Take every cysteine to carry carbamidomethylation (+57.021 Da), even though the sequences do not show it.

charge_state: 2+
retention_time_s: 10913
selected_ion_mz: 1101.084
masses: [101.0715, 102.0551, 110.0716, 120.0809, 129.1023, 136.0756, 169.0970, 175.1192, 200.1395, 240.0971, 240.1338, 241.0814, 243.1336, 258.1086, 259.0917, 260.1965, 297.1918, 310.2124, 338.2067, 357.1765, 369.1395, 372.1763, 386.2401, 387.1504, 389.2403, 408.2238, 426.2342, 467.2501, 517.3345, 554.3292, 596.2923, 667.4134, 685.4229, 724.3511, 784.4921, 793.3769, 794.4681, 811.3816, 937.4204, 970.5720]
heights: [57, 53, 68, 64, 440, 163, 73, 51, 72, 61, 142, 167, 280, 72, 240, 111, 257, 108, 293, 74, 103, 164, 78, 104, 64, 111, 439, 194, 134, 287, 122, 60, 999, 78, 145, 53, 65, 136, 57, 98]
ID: [Gln->pyro-Glu]-QIIEEQSGSYIWVPAKEKL, 0.99
PTMs: cyclisation to pyroglutamate on the N-terminus
Molecular formula: C102H157N23O31
Matched intensity: 84%
Cleavages seen: 11 of 18
Protein: Disks large homolog 1 (DLG1, Q12959)
Protein positions: 886-904
Measured neutral mass: 2200.153 Da
Residues the ladder does not order: Q1-I3, G8-I11, P14-A15, K18-L19
Peaks accounted for:
| m/z | ion |
|---|---|
| 101.0715 | Imm-Q |
| 102.0551 | Imm-E |
| 136.0756 | Imm-Y |
| 169.0970 | int PA |
| 200.1395 | int AK |
| 240.0971 | int EQ-H2O |
| 241.0814 | int EE-H2O |
| 243.1336 | int IE |
| 258.1086 | int EQ |
| 259.0917 | int EE |
| 260.1965 | y2 |
| 297.1918 | int PAK |
| 310.2124 | a3 |
| 338.2067 | b3 |
| 369.1395 | int EEQ-H2O |
| 372.1763 | int IEE |
| 386.2401 | int KEK |
| 387.1504 | int EEQ |
| 389.2403 | y3 |
| 426.2342 | int PAKE |
| 467.2501 | b4 |
| 517.3345 | y4 |
| 554.3292 | int PAKEK |
| 596.2923 | b5 |
| 667.4134 | y6-H2O |
| 685.4229 | y6 |
| 724.3511 | b6 |
| 784.4921 | y7 |
| 793.3769 | b7-H2O |
| 811.3816 | b7 |
| 937.4204 | b9-H2O |
| 970.5720 | y8 |

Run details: Sample: Homo sapiens. Sample conditions: strain: ZR-75-1; material: cultured breast cancer cells; health: breast carcinoma cell line; method: label-free LC-MS/MS, Q Exactive. Precursors were fragmented using HCD.